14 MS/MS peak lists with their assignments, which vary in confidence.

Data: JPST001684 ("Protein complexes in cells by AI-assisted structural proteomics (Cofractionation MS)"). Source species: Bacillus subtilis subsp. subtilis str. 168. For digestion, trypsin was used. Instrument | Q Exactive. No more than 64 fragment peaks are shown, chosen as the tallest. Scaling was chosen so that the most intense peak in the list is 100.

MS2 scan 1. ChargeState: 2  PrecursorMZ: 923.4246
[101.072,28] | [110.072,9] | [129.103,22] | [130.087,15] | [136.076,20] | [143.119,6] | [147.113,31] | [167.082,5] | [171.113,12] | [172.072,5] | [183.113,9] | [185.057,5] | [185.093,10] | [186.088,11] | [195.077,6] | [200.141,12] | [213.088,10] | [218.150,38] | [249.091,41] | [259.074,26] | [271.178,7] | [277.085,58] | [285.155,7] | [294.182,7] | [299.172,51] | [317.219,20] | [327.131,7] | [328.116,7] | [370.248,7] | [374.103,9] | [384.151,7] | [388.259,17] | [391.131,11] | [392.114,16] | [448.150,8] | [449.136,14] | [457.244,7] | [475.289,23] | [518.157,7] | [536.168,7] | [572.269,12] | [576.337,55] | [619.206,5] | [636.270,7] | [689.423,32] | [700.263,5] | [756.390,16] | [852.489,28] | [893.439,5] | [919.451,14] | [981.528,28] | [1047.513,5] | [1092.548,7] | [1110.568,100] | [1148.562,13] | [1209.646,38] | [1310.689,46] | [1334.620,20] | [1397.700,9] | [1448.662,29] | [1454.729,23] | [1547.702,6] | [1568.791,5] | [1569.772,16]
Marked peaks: nothing assigned
Leading candidate: unidentified

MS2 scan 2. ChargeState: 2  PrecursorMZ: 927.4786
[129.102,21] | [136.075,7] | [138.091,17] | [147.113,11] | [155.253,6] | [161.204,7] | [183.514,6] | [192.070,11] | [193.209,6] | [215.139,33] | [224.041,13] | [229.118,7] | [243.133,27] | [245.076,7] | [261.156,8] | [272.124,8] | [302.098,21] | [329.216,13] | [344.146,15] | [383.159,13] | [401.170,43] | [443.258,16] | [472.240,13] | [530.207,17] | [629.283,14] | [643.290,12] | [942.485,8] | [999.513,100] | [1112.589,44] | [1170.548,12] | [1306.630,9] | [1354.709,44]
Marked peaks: nothing assigned
Leading candidate: unidentified

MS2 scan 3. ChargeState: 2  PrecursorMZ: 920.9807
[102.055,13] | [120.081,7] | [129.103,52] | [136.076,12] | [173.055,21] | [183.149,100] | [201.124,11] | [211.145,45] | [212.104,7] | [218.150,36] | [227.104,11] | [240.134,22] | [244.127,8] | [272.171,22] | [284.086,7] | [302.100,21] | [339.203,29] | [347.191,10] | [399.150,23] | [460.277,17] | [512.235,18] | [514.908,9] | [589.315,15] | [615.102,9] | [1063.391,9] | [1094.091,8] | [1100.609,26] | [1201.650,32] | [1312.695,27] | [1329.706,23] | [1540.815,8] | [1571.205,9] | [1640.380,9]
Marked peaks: 102.06 E immonium | 512.24 b4 | 1201.65 y11 | 1312.70 y12-NH3
Leading candidate: KMHDKLVSDIGELEAR - toss-up, 60%

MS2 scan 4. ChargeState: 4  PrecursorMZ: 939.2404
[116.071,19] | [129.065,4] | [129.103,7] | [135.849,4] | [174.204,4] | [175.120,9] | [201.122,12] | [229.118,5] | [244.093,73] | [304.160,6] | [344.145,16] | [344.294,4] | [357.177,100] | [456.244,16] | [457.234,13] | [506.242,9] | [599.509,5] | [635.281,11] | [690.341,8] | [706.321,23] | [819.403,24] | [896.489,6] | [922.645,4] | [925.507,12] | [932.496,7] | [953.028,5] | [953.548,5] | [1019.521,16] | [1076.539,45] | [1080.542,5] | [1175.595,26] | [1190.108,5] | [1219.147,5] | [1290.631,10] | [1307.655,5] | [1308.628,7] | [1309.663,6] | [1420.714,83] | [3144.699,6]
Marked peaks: nothing assigned
Leading candidate: unidentified

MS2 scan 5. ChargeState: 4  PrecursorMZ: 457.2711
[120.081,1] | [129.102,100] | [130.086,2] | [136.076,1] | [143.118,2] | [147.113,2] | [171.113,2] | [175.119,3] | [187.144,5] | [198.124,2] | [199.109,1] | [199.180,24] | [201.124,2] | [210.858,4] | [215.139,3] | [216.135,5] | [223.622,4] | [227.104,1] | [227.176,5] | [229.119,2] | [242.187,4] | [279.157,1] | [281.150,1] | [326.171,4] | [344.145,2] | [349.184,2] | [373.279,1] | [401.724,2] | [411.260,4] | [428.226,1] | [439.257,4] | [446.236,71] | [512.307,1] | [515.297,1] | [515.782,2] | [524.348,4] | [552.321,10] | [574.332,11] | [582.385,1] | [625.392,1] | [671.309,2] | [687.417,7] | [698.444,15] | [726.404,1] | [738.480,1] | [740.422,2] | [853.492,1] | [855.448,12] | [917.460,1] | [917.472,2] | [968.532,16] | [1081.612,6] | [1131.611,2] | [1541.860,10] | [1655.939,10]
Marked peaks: nothing assigned
Leading candidate: no confident match

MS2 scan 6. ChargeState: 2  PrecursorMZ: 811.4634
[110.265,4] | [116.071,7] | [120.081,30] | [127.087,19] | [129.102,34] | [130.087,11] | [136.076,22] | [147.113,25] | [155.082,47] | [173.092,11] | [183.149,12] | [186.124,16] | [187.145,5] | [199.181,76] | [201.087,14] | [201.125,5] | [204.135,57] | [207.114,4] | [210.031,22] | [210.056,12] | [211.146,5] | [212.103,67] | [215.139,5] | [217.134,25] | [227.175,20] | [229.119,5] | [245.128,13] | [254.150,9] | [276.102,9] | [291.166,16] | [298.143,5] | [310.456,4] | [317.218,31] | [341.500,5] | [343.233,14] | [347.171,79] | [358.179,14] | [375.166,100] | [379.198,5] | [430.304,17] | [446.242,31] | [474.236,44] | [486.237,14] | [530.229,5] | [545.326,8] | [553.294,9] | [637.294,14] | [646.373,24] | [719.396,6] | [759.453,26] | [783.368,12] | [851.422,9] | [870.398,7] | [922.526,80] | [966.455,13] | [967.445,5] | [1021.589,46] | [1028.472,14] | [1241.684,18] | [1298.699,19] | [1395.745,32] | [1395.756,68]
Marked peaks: nothing assigned
Leading candidate: unknown

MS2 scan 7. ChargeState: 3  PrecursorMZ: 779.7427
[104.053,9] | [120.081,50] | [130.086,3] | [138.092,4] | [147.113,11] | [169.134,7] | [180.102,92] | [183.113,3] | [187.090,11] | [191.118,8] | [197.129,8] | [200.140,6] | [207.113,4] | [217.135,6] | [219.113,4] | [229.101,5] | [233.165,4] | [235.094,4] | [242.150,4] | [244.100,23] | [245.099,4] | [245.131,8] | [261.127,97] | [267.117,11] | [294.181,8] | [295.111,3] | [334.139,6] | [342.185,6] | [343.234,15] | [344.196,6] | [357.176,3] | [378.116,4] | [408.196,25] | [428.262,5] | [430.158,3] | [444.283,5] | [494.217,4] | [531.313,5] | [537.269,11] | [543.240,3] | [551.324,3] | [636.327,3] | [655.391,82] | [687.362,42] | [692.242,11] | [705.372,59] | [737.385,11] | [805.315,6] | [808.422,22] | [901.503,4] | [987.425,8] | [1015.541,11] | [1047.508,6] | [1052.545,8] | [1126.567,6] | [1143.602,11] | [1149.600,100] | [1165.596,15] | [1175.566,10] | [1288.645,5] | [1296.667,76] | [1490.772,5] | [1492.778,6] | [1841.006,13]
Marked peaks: nothing assigned
Leading candidate: no confident match

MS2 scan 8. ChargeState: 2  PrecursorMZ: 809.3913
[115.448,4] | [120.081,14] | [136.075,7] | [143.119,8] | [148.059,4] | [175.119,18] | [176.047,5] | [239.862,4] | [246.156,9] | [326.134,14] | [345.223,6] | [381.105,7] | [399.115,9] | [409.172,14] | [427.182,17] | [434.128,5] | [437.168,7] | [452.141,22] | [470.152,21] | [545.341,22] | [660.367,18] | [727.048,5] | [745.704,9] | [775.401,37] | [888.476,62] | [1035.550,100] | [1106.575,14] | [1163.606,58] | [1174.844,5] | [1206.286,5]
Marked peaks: 120.08 F immonium | 136.08 Y immonium | 175.12 y1 | 1035.55 y8 | 1106.58 y9
Leading candidate: NYAYAKERNEFGR - likely, 65%

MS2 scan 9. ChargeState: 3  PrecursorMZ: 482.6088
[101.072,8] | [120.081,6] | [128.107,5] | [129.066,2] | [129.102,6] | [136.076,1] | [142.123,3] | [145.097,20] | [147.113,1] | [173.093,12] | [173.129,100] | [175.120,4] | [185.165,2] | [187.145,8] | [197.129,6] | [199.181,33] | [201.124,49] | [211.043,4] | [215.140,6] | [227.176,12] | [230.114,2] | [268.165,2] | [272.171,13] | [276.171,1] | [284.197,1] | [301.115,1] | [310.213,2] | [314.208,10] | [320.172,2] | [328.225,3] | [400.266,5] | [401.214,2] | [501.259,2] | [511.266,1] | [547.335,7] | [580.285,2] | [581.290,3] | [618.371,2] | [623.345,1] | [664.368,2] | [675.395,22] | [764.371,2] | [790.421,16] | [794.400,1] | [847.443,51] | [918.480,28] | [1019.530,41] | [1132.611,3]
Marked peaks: nothing assigned
Leading candidate: unknown

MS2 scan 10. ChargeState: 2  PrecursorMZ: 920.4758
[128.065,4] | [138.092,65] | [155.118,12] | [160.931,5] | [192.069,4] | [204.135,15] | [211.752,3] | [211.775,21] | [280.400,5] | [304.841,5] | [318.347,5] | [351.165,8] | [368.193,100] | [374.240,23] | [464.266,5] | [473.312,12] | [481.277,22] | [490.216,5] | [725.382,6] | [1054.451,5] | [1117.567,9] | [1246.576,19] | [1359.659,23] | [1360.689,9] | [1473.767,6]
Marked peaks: nothing assigned
Leading candidate: none found

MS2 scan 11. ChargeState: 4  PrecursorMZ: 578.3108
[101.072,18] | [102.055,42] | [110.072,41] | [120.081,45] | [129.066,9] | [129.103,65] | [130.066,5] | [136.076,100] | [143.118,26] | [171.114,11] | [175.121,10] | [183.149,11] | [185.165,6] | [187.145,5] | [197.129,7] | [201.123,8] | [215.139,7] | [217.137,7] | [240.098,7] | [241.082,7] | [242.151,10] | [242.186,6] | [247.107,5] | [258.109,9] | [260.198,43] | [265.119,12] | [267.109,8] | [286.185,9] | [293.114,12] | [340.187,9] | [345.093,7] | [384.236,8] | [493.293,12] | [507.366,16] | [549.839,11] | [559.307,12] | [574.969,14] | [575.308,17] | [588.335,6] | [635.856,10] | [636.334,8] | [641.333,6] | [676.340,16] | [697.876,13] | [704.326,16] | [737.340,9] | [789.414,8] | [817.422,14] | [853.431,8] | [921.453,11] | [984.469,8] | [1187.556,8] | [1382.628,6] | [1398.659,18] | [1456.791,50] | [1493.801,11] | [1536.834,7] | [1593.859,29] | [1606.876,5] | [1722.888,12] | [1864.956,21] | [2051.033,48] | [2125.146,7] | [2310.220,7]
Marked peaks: 102.06 E immonium | 110.07 H immonium | 120.08 F immonium | 129.10 y1-H2O | 242.19 y2-H2O | 260.20 y2 | 574.97 b15+++ | 575.31 b15+++ M+1 | 588.34 y5 | 641.33 y11++ | 676.34 a6 | 697.88 y12++ | 704.33 b6 | 817.42 b7 | 853.43 b15-NH3++ | 1456.79 b13 | 1493.80 y13 | 1593.86 b14 | 1606.88 y14 | 1722.89 b15 | 2051.03 b18 | 2310.22 p
Leading candidate: ADDRFVLVLVRGDHEVNDIK - very likely, 90%
Elemental formula: C101H164N30O32 | Theoretical neutral mass: 2309.2128 Da | Species: Bacillus subtilis

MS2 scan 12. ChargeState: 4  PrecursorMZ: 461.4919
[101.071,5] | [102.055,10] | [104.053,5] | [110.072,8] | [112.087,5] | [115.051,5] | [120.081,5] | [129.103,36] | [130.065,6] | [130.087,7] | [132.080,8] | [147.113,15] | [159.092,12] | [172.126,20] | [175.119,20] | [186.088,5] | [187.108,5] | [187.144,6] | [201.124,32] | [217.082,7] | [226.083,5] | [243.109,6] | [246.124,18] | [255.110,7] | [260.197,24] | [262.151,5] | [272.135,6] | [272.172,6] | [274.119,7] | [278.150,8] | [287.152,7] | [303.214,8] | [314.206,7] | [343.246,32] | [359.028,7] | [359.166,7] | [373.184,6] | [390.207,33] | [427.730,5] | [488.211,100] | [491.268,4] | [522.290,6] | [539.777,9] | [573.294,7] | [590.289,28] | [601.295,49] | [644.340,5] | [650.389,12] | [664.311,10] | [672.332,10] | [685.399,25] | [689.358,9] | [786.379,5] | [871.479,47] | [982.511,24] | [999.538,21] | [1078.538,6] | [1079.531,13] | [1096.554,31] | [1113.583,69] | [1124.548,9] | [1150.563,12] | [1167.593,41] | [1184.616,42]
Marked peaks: nothing assigned
Leading candidate: unknown

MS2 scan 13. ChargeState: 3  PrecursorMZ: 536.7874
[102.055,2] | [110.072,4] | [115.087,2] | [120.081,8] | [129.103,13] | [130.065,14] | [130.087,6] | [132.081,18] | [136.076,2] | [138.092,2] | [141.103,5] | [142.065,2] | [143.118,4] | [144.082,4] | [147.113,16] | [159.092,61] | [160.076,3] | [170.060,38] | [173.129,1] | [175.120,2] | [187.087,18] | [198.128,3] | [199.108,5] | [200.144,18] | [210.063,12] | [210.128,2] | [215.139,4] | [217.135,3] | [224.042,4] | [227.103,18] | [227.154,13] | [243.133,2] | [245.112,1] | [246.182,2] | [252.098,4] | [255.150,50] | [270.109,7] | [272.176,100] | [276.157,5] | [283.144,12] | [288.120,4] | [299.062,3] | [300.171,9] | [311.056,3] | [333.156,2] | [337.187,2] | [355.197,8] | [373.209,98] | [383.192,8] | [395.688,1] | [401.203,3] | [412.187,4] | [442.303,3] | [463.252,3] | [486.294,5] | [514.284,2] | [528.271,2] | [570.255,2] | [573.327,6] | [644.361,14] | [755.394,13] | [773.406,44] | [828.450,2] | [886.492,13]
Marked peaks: nothing assigned
Leading candidate: unidentified

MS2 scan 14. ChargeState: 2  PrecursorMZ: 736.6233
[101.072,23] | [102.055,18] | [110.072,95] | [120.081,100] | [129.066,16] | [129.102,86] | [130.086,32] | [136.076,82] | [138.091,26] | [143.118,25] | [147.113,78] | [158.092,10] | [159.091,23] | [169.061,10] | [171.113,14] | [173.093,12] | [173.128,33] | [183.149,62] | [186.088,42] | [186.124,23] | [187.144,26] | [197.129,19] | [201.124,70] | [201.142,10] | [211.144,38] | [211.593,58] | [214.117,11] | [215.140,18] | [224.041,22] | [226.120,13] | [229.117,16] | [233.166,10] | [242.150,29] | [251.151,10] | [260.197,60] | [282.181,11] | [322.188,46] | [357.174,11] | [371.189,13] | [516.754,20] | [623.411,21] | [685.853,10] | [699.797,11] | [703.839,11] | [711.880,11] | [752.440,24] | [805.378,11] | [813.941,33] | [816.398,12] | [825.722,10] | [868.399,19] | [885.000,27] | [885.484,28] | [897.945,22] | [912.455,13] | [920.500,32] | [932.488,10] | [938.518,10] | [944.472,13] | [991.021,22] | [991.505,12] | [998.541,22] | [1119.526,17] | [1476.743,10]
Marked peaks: nothing assigned
Leading candidate: no confident match